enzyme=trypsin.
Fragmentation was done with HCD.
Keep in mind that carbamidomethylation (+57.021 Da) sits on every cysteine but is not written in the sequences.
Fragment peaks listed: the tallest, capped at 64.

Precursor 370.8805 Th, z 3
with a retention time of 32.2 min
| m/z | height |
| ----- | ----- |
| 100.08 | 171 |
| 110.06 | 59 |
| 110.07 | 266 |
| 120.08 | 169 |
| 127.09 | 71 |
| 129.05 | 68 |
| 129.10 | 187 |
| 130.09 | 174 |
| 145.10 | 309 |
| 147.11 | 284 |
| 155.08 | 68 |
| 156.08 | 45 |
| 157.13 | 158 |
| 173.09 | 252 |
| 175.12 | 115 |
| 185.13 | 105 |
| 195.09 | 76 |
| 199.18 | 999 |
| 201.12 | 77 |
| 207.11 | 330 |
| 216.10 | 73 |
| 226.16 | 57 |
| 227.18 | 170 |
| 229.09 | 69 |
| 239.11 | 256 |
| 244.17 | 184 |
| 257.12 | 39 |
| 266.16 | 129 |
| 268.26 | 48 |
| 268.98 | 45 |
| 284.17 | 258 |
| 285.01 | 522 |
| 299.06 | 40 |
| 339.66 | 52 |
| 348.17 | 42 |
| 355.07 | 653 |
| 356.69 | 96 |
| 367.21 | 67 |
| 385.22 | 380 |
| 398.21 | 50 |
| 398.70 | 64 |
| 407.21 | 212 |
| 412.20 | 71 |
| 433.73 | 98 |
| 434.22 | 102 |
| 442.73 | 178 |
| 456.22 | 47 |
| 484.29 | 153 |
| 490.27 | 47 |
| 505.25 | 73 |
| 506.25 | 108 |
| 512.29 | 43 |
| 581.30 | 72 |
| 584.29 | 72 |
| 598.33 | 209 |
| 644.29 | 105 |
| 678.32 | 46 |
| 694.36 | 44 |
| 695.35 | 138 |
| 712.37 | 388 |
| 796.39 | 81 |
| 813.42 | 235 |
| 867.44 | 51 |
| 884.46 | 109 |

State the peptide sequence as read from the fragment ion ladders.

The precursor at m/z 370.8805, charge 3+, has a neutral mass of 1109.620 Da.

y series, read from the C-terminus, starting from water plus a proton (19.018):
y1 147.11: +128.09 = K
y2 284.17: +137.06 = H
y3 385.22: +101.05 = T
y4 484.29: +99.07 = V
y5 598.33: +114.04 = N
y6 712.37: +114.04 = N
y7 813.42: +101.05 = T
y8 884.46: +71.04 = A
Last y ion to whole peptide (MH+): 226.17 = maybe L/I + L/I

Sequence with mass gaps: [226.17]ATNNVTHK.

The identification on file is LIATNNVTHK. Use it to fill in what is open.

Gap 226.17 -> LI (226.168)
Whole peptide: calculated 1109.619 Da, measured 1109.620.

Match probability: 99%
Labelled peaks: 110.07 H immonium; 129.10 y1-H2O; 130.09 y1-NH3; 145.10 int AT-CO; 147.11 y1; 155.08 int AT-H2O; 157.13 int IA-CO; 173.09 int AT; 185.13 int IA; 199.18 a2; 201.12 int VT; 216.10 int TN; 227.18 b2; 229.09 int NN; 239.11 int TH; 266.16 y2-H2O; 284.17 y2; 348.17 y6-NH3^2; 356.69 y6^2; 367.21 y3-H2O; 385.22 y3; 398.21 y7-H2O^2; 398.70 y7-NH3^2; 407.21 y7^2; 433.73 y8-H2O^2; 434.22 y8-NH3^2; 442.73 y8^2; 484.29 y4; 490.27 y9-H2O^2; 581.30 y5-NH3; 598.33 y5; 694.36 y6-H2O; 695.35 y6-NH3; 712.37 y6; 796.39 y7-NH3; 813.42 y7; 884.46 y8